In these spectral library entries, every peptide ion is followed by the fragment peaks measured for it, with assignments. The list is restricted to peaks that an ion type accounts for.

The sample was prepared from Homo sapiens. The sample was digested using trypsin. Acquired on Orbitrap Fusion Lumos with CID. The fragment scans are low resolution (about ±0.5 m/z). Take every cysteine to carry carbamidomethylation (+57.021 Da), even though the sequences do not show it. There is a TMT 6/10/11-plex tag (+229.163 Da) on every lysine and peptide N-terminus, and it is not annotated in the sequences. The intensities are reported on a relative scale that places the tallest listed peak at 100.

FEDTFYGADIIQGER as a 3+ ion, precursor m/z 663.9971
[
(361.24,49) y3
(479.89,8) y9++
(489.32,42) y4
(516.90,19) b6++
(545.40,38) b7++
(561.37,12) y10++
(580.93,32) b8++
(602.42,70) y5
(629.45,6) b9-H2O++
(638.38,20) b9++
(695.02,86) b10++
(715.50,13) y6
(722.52,9) b4
(751.50,100) b11++
(815.56,9) b12++
(830.51,21) y7
(844.10,20) b13++
(869.57,42) b5
(870.53,5) b5 iso1
(901.54,6) y8
(908.57,15) b14++
(958.62,17) y9
(1032.59,20) b6
(1160.64,6) b8
(1275.65,26) b9
(1388.78,7) b10
]
Posterior probability: 99%

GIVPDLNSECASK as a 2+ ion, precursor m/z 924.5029
[
(287.28,20) b1
(372.37,36) a2
(376.36,10) y1
(400.36,78) b2
(401.30,19) b2 iso1
(463.36,15) y2
(471.44,22) a3
(499.42,100) b3
(500.38,39) b3 iso1
(694.49,21) y4
(711.48,72) b5
(824.54,11) b6
(910.43,12) y6
(1024.51,16) y7
(1025.60,16) b8
(1137.72,65) y8 or b9-NH3
(1154.77,10) b9
(1332.79,12) y10-NH3
(1349.76,100) y10
(1448.74,14) y11
]
Posterior probability: 99%